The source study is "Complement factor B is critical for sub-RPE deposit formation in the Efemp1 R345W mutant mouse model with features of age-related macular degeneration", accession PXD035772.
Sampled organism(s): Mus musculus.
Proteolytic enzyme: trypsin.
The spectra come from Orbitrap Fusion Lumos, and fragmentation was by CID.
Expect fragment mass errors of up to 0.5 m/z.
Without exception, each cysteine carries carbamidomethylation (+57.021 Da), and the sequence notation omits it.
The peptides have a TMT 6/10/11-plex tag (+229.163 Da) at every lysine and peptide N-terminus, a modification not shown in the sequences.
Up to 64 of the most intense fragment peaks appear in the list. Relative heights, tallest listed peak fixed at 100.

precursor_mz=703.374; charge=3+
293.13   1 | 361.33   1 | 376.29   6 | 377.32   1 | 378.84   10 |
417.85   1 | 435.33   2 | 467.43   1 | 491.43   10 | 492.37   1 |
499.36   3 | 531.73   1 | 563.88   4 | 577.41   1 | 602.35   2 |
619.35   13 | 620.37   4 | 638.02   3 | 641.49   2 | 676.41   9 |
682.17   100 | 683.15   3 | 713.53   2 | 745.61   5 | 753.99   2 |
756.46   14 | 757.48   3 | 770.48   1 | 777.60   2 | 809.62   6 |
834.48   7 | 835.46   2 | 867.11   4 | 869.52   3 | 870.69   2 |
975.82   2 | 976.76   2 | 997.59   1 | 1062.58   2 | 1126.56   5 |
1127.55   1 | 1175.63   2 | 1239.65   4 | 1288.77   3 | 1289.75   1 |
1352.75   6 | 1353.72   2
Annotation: 756.46: y4, 619.35: y3, 491.43: y2, 378.84: y4^2, 676.41: b9^2, 834.48: b5, 809.62: b11^2, 376.29: y1, 1352.75: b9, 745.61: b10^2, 1126.56: b7, 563.88: b7^2, 1239.65: b8, 638.02: y8^2, 869.52: y5, 499.36: b6^2, 1353.72: b9 M+1, 835.46: b5 M+1, 870.69: y5 M+1, 1127.55: b7 M+1, 492.37: y2 M+1, 577.41: b3
Peptide call: M(ox)SIQEYELIHQDK - very high
Elemental formula: C87[13C]8H152N20[15N]2O29S | Calculated monoisotopic mass: 2107.1025 Da | Bonds covered: 9 of 12 | Species: Mus musculus | Precursor neutral mass: 2107.100 Da | Order taken from the database: M1-I3, Q4-E5